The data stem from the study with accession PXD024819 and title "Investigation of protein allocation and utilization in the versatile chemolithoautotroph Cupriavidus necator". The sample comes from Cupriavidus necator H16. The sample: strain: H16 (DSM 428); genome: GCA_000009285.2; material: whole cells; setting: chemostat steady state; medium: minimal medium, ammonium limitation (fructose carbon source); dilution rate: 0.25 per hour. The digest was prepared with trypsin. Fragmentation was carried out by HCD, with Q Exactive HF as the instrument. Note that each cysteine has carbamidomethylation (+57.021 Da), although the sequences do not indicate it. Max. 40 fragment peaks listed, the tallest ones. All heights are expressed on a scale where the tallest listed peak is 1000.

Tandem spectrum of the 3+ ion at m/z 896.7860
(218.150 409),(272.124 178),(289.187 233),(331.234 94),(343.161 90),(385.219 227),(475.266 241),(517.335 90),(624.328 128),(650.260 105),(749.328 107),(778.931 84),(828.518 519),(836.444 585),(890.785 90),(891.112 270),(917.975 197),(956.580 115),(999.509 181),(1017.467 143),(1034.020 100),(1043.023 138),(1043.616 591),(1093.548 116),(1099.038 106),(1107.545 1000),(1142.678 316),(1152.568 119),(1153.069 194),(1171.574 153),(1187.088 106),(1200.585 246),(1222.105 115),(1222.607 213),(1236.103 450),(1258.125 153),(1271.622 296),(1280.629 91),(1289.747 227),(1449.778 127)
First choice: RLDVYSQQTRPLVDYYSEWAAK (prob. 0.99)
PTMs: none; Precursor mass error: +0.7 ppm; Share of listed intensity explained: 61%; Cleavages seen: 11 of 21; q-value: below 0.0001; Protein: Adenylate kinase (adk, Q0KE20); Location: 167-188; Observed mass: 2687.336 Da; Order taken from the database: R1-D3, V4-R10, P11-V13
What each peak is: 1107.545 b18++, 836.444 b14++, 1236.103 b20++, 218.150 y2, 1271.622 b21++, 891.112 prec-NH3+++, 1200.585 b19++, 475.266 y4, 289.187 y3, 385.219 b3, 917.975 b15++, 1153.069 y19++ M+1, 999.509 b16++, 1017.467 y8, 1043.023 b17++, 624.328 b10++, 1152.568 y19++, 1099.038 b18-NH3++, 1034.020 b17-H2O++, 890.785 prec-H2O+++, 778.931 b13++